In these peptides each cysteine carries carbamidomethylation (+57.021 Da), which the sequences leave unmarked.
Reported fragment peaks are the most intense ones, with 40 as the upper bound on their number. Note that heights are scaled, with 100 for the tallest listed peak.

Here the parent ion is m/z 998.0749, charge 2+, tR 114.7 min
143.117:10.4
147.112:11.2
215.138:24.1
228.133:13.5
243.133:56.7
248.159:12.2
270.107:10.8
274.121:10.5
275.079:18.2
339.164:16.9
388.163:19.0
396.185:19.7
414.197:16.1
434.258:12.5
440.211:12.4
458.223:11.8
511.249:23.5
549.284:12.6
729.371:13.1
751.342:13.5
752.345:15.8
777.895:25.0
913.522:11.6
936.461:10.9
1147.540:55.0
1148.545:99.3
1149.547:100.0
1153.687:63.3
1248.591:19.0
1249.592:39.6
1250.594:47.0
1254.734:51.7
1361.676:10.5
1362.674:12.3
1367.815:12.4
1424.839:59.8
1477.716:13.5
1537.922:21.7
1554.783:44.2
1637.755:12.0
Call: AVGTELGITPVIIRGEELK
Confidence: 0.90
Modifications: none | Monoisotopic mass: 1994.1412 Da | Mass error: -3.0 ppm | Source protein: Aminopeptidase like 1 (NPEPL1, A0A671YI76) | Species: Sparus aurata | Residues the ladder does not order: A1-G3, T4-E5, P10-L18
Peak annotations: a2 (143.117); y1 (147.112); b3 (228.133); b5-H2O (440.211); b5 (458.223); y10 (1153.687); y11 (1254.734); y12 (1367.815); y13 (1424.839); y14 (1537.922)

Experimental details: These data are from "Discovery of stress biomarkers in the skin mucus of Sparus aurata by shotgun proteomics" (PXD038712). The sample analysed here came from Sparus aurata. Conditions of this sample: material: skin mucus; treatment: hypoxia. enzyme=trypsin. Which instrument? Q Exactive.